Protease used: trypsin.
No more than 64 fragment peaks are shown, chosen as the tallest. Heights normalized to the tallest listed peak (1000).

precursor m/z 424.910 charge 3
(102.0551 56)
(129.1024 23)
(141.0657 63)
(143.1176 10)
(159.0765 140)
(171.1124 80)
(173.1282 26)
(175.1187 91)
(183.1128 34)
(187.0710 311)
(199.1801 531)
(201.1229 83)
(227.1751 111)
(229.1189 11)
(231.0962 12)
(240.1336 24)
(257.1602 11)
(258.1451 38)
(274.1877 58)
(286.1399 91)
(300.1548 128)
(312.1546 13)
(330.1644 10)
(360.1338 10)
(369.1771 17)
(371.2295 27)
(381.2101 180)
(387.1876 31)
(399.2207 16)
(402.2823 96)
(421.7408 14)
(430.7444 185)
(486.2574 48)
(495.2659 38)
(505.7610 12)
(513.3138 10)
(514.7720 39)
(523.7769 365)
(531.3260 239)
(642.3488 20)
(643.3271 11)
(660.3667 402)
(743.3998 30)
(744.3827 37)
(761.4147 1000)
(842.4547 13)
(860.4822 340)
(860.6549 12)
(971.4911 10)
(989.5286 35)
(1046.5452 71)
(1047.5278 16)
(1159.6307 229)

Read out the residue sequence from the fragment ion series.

The neutral mass of the precursor (m/z 424.910, 3+) is 1271.708 Da.

y series, C-terminal end first, starting from the mass of water plus a proton (19.018):
y1 175.1187: +156.1009 = R
y2 274.1877: +99.0690 = V
y3 402.2823: +128.0946 = K
y4 531.3260: +129.0437 = E
y5 660.3667: +129.0407 = E
y6 761.4147: +101.0480 = T
y7 860.4822: +99.0675 = V
y8 989.5286: +129.0464 = E
y9 1046.5452: +57.0166 = G
y10 1159.6307: +113.0855 = L/I
Spacing between the final y ion and MH+: 113.08 = L/I

Peptide match ILGEVTEEKVR; calc. mass 1271.709 Da. These steps cannot tell L from I.

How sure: 0.99
What each peak is: 102.0551 -> E immonium, 143.1176 -> internal LG-CO, 159.0765 -> internal GE-CO, 171.1124 -> internal LG, 173.1282 -> internal VT-CO, 175.1187 -> y1, 183.1128 -> internal VT-H2O, 187.0710 -> internal GE, 199.1801 -> a2, 201.1229 -> internal VT, 227.1751 -> b2, 229.1189 -> internal EV, 231.0962 -> internal TE, 240.1336 -> internal EK-H2O, 257.1602 -> y2-NH3, 258.1451 -> internal EK, 274.1877 -> y2, 286.1399 -> internal GEV, 300.1548 -> internal LGE, 312.1546 -> internal EVT-H2O, 330.1644 -> internal EVT, 369.1771 -> internal EEK-H2O, 381.2101 -> y6++, 387.1876 -> internal EEK, 399.2207 -> internal LGEV, 402.2823 -> y3, 421.7408 -> y7-H2O++, 430.7444 -> y7++, 486.2574 -> y8-H2O++, 495.2659 -> y8++, 513.3138 -> y4-H2O, 514.7720 -> y9-H2O++, 523.7769 -> y9++, 531.3260 -> y4, 660.3667 -> y5, 743.3998 -> y6-H2O, 744.3827 -> y6-NH3, 761.4147 -> y6, 860.4822 -> y7, 989.5286 -> y8, 1046.5452 -> y9, 1159.6307 -> y10